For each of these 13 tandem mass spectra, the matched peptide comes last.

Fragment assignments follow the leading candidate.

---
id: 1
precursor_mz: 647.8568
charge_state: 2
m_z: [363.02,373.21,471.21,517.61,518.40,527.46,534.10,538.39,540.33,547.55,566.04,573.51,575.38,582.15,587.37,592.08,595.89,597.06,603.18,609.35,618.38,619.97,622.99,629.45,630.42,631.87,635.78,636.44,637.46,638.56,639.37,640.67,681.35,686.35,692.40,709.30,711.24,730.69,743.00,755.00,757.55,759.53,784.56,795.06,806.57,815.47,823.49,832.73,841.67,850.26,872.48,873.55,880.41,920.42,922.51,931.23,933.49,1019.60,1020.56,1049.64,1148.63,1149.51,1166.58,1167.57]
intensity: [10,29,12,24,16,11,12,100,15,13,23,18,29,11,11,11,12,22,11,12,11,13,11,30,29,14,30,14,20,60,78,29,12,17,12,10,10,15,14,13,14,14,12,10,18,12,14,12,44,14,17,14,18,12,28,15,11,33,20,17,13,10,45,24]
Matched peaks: 373.21 y3, 609.35 b5, 638.56 precursor-H2O²⁺, 686.35 y6, 815.47 y7, 872.48 y8, 922.51 b8, 1019.60 y9 or b9, 1148.63 b10, 1149.51 b10 isotope, 1166.58 y10, 1167.57 y10 isotope
Peptide: KFFGELSLPEK
Assignment confidence: 99%

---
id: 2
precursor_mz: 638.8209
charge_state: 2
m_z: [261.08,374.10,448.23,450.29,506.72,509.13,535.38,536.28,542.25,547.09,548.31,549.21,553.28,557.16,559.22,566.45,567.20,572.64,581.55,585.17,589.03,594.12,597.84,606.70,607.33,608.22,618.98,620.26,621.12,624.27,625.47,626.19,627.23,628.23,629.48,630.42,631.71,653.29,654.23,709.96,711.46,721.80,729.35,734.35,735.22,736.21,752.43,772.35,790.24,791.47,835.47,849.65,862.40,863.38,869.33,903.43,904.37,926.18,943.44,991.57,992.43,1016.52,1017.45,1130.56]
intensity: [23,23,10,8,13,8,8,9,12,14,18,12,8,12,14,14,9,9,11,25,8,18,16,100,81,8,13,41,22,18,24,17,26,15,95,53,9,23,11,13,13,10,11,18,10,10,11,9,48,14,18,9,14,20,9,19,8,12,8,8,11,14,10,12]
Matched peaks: 261.08 b2 or y2, 374.10 b3, 624.27 b5, 629.48 precursor-H2O²⁺, 653.29 y6, 654.23 y6 isotope, 772.35 y7-H2O, 790.24 y7, 869.33 b8, 903.43 y8, 904.37 y8 isotope, 1016.52 y9, 1017.45 y9 isotope, 1130.56 b10
Peptide: [+42.0106]-AM[+15.9949]ILHSTGFNK
Assignment confidence: 99%

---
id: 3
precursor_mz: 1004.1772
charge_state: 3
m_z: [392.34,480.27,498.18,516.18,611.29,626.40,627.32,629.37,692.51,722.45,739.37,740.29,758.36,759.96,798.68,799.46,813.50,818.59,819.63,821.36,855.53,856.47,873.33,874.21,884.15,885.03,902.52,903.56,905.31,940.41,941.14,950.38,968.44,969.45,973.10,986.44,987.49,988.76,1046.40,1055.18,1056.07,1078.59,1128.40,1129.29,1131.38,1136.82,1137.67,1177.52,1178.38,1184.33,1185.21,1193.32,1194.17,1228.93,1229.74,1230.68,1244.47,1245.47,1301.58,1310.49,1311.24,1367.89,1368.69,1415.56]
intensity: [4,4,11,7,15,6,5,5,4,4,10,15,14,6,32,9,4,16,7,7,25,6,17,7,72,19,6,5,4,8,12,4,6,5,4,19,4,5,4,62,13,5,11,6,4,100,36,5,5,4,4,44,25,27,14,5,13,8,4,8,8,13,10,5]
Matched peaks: 692.51 y14²⁺, 739.37 b6, 758.36 y22³⁺, 798.68 y16²⁺, 813.50 y8, 855.53 y17²⁺, 884.15 y18²⁺, 902.52 b7, 903.56 b7 isotope, 905.31 b16-H2O²⁺, 940.41 y19²⁺, 1055.18 y21²⁺, 1131.38 b9, 1136.82 y22²⁺, 1177.52 b21²⁺, 1193.32 y23²⁺, 1228.93 y24²⁺, 1244.47 b10, 1245.47 b10 isotope, 1301.58 b11, 1310.49 y25²⁺, 1367.89 y26²⁺, 1415.56 b12
Peptide: IYDYALYDNLGNPDLSADLARPVLGGSK
Assignment confidence: 99%

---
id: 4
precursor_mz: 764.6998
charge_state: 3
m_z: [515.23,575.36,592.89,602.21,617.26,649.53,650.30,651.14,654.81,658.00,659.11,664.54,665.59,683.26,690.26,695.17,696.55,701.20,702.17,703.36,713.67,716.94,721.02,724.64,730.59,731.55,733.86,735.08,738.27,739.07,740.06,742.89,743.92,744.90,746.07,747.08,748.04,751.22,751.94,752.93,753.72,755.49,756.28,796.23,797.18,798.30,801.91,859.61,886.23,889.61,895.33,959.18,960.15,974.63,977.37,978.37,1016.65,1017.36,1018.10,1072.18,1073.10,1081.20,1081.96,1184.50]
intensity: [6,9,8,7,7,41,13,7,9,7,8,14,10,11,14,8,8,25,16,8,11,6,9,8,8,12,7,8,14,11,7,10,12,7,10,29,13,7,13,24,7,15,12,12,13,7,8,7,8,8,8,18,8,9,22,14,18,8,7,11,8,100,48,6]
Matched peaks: 515.23 b5, 575.36 y5, 592.89 b12-H2O²⁺, 602.21 b6, 649.53 b13-H2O²⁺, 683.26 b7-H2O, 690.26 y6, 701.20 b7, 796.23 y15²⁺, 801.91 b16²⁺, 889.61 y17²⁺, 959.18 b19²⁺, 977.37 y9, 978.37 y9 isotope, 1016.65 b20²⁺, 1018.10 y19²⁺, 1081.20 b21²⁺, 1184.50 b12-H2O
Peptide: GSLEQSVNASQTISEADAKDEL
Assignment confidence: 99%

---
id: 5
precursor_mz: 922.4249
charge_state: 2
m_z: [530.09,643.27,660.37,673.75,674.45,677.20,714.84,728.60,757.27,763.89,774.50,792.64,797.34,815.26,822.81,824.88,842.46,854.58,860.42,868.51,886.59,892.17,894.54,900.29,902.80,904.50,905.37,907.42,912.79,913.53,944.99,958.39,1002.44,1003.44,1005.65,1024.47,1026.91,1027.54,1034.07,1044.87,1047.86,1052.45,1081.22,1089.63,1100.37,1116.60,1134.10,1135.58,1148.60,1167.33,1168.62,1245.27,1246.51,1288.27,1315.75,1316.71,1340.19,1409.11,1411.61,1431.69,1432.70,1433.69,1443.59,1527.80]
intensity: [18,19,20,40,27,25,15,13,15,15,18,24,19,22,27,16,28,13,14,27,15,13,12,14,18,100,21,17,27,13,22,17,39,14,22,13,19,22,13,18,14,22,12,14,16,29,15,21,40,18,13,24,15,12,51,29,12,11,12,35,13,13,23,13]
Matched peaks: 530.09 y4, 677.20 y5, 842.46 b7, 913.53 precursor-H2O²⁺, 1002.44 y8, 1003.44 y8 isotope, 1052.45 b9, 1116.60 y9, 1167.33 b10, 1431.69 y11, 1432.70 y11 isotope, 1443.59 b12
Peptide: DPSLWENPLDFEPER
Assignment confidence: 99%

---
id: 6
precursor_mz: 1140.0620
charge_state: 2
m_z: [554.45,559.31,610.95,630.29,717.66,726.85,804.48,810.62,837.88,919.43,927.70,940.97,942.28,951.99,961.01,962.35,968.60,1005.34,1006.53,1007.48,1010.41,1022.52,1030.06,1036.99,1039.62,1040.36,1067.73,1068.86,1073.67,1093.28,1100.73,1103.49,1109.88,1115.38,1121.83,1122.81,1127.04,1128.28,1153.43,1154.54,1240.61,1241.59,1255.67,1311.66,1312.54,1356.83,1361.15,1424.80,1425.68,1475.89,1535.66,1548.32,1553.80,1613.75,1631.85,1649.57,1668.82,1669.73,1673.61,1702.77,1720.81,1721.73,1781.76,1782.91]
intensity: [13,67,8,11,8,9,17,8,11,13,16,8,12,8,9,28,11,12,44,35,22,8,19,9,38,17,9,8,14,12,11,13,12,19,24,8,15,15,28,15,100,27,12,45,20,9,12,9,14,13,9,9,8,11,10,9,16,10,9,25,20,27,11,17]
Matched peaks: 559.31 y5, 630.29 y6, 717.66 y7, 804.48 y8, 919.43 y9, 968.60 b8, 1006.53 y10, 1007.48 y10 isotope, 1022.52 b9-NH3, 1039.62 b9, 1240.61 y12, 1241.59 y12 isotope, 1255.67 b11-H2O, 1311.66 y13, 1312.54 y13 isotope, 1424.80 y14, 1553.80 y15, 1631.85 b15-H2O, 1668.82 y16, 1669.73 y16 isotope, 1702.77 b16-H2O, 1720.81 b16, 1781.76 y17
Peptide: LQQQIDELASFSDSSAPSVTR
Assignment confidence: 99%

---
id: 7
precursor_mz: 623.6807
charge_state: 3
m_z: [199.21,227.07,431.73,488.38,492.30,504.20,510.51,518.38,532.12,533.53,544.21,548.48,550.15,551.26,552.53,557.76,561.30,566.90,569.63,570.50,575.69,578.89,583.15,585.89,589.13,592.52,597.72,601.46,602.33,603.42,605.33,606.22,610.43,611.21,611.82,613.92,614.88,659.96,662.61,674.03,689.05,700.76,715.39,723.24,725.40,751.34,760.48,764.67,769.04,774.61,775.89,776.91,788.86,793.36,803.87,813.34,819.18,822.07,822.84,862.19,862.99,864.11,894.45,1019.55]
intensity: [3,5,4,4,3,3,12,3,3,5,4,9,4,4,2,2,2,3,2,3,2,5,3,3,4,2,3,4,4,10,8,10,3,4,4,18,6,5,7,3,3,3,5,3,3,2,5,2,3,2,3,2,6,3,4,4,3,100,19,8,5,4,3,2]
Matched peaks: 199.21 a2, 227.07 b2, 548.48 y13³⁺, 551.26 y4, 603.42 b10²⁺, 822.07 y13²⁺, 894.45 y7
Peptide: LLPRPWVIDDLEQFK
Assignment confidence: 90%

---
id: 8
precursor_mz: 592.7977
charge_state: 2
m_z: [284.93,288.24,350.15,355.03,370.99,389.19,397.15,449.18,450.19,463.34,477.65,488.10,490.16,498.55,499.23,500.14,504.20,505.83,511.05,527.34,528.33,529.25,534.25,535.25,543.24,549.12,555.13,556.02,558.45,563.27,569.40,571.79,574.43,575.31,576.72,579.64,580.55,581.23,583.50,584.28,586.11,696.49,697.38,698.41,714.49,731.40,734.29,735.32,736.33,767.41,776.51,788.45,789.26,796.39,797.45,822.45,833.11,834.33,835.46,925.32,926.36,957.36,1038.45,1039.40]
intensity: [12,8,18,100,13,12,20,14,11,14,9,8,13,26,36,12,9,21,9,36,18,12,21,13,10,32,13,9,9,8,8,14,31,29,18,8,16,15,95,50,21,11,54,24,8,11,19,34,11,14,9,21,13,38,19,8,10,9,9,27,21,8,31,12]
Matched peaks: 370.99 b4-H2O, 389.19 b4, 397.15 y3, 463.34 y7²⁺ or b8²⁺, 488.10 b5, 499.23 y8²⁺, 527.34 y9²⁺, 534.25 y4, 583.50 precursor-H2O²⁺, 697.38 y5, 698.41 y5 isotope, 796.39 y6, 797.45 y6 isotope, 925.32 b8, 1038.45 b9, 1039.40 b9 isotope
Peptide: MGAEVYHHLK
Assignment confidence: 99%

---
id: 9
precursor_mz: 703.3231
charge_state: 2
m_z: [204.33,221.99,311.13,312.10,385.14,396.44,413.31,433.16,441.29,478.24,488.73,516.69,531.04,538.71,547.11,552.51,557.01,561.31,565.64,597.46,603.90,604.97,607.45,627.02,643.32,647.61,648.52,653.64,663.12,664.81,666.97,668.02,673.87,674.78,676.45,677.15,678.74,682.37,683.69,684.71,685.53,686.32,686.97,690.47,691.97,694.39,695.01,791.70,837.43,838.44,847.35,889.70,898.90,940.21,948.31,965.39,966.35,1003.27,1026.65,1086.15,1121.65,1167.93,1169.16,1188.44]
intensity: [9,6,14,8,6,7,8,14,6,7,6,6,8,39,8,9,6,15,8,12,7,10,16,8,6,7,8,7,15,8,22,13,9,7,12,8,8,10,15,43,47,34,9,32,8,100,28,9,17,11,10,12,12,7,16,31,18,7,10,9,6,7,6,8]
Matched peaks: 311.13 b3-NH3, 413.31 a4, 433.16 y3, 441.29 b4, 561.31 y4, 603.90 y9²⁺, 690.47 y5, 694.39 precursor-H2O²⁺, 837.43 y6, 838.44 y6 isotope, 965.39 y7, 966.35 y7 isotope
Peptide: QAQLQM[+15.9949]EQEER
Assignment confidence: 99%

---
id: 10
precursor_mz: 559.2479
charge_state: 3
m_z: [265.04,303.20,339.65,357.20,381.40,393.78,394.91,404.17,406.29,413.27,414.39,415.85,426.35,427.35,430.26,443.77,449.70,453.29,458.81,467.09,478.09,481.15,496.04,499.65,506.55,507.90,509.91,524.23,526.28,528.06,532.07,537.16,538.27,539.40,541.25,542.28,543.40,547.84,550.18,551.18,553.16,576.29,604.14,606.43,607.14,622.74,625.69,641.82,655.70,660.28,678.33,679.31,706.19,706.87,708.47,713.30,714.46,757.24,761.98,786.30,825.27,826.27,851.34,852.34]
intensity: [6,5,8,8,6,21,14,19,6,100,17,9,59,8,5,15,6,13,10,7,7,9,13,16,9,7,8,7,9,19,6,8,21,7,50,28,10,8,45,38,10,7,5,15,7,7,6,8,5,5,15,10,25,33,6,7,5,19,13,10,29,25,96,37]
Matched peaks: 339.65 b6²⁺, 404.17 b3-NH3 or b7-H2O²⁺, 413.27 b7²⁺, 426.35 y7²⁺, 478.09 y4-H2O, 496.04 y4, 499.65 y8²⁺, 526.28 b9²⁺, 528.06 y9²⁺, 550.18 b4, 553.16 precursor-H2O³⁺, 607.14 y5-H2O, 660.28 b6-H2O, 678.33 b6, 825.27 b7, 851.34 y7, 852.34 y7 isotope
Peptide: RYTEAGM[+15.9949]PEEDAYK
Assignment confidence: 99%

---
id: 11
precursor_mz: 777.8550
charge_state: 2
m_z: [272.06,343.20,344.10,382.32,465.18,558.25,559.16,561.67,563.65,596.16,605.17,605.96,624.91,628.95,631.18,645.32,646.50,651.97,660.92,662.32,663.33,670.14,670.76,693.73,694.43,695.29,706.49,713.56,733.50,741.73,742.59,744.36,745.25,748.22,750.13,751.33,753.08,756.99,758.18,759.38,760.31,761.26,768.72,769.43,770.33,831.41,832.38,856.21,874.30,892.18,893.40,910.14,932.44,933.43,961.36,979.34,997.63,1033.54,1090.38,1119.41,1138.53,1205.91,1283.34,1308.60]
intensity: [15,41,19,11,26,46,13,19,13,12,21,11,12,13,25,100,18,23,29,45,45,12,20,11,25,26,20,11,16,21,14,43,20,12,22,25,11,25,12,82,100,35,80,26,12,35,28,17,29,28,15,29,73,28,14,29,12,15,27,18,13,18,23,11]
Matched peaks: 272.06 y2, 465.18 b4, 558.25 y5, 559.16 y5 isotope, 605.17 b6-H2O, 645.32 y6, 646.50 y6 isotope, 660.92 y13²⁺, 744.36 y7, 745.25 y7 isotope, 768.72 precursor-H2O²⁺, 831.41 y8, 932.44 y9, 933.43 y9 isotope, 979.34 b10-H2O, 1033.54 y10, 1090.38 y11
Peptide: FSDDGTTSVSGTQPR
Assignment confidence: 99%

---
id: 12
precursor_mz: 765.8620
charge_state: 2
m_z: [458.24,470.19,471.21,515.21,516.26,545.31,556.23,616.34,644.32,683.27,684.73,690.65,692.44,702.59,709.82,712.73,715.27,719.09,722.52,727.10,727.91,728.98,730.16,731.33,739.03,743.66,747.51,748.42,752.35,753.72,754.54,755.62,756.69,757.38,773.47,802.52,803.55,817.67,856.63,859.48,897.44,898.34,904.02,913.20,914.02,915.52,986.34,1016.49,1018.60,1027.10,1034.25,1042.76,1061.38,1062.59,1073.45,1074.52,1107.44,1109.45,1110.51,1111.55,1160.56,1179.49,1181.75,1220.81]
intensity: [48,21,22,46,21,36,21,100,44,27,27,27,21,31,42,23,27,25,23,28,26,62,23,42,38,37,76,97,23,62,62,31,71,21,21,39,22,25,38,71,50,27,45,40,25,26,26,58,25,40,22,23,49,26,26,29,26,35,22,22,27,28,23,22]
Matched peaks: 458.24 y3, 470.19 b5, 545.31 y4, 616.34 y11²⁺, 756.69 precursor-H2O²⁺, 859.48 y7, 986.34 b10, 1061.38 y9, 1073.45 b11, 1160.56 y10
Peptide: DAIAVDSANESPWR
Assignment confidence: 99%

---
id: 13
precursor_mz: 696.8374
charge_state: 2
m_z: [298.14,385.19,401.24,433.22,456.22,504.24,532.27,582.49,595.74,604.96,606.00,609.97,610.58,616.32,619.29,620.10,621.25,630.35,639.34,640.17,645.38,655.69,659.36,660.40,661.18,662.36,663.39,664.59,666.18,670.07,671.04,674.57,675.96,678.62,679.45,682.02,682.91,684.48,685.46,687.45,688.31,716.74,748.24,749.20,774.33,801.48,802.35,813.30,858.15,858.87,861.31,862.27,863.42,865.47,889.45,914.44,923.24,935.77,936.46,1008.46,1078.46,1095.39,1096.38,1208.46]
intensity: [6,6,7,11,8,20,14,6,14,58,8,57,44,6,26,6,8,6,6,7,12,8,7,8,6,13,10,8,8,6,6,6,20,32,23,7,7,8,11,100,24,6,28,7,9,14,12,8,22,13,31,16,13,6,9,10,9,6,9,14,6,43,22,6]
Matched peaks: 298.14 b3, 385.19 b4, 433.22 y3, 504.24 y4, 532.27 b5, 604.96 y10²⁺, 619.29 y5, 620.10 y5 isotope, 645.38 b6, 687.45 precursor-H2O²⁺, 748.24 y6, 749.20 y6 isotope, 774.33 b7, 861.31 y7, 862.27 y7 isotope, 889.45 b8, 1008.46 y8, 1078.46 y9-NH3, 1095.39 y9, 1096.38 y9 isotope, 1208.46 y10
Peptide: IAISM[+15.9949]IEDAEER
Assignment confidence: 99%

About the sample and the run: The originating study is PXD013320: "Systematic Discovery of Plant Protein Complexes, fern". The sample derives from Ceratopteris richardii. Proteolysis was carried out with trypsin. The instrument in this experiment was Orbitrap Fusion. The fragment scans are low resolution (about ±0.5 m/z).